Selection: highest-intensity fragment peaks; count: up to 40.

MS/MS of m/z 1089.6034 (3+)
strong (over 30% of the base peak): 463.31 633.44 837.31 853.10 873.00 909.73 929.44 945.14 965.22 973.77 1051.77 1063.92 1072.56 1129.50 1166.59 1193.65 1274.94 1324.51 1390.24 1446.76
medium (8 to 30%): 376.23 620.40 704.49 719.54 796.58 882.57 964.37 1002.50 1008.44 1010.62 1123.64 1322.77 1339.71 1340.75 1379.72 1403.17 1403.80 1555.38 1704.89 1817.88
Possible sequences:
  [+229.1629]-K[+229.1629]PM[+15.9949]NEIENLEALASEIQYVMLK[+229.1629] [near certain]
Mods: a TMT 6/10/11-plex tag on the N-terminus, a TMT 6/10/11-plex tag on K1, oxidation on M3 and a TMT 6/10/11-plex tag on K22
Precursor mass error: -0.8 ppm
Explained intensity: 46%
Bond coverage: 10 of 21
Protein: Vacuolar transporter chaperone complex subunit 4 (VTC4, P47075)
Neutral mass: 3265.788 Da
Stretches of unproven order: K1-E10, A11-L12, M20-L21
Identified fragments: 376.23 y1, 620.40 y3, 719.54 y4, 837.31 b10++, 882.57 y5, 929.44 b12++, 964.37 b13++, 1008.44 b14++, 1010.62 y6, 1072.56 b15++, 1123.64 y7, 1129.50 b16++, 1274.94 b18++, 1322.77 y9-NH3, 1324.51 b19++, 1339.71 y9, 1446.76 b21++

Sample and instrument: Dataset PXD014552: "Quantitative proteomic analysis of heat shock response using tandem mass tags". This sample is of Saccharomyces cerevisiae origin. Recorded for this sample: run type: fraction series; method: TMT 2-plex, multinotch SPS-MS3, Orbitrap Fusion; fraction: super-fraction 11. Low-resolution MS/MS; allow 0.5 m/z on fragment masses.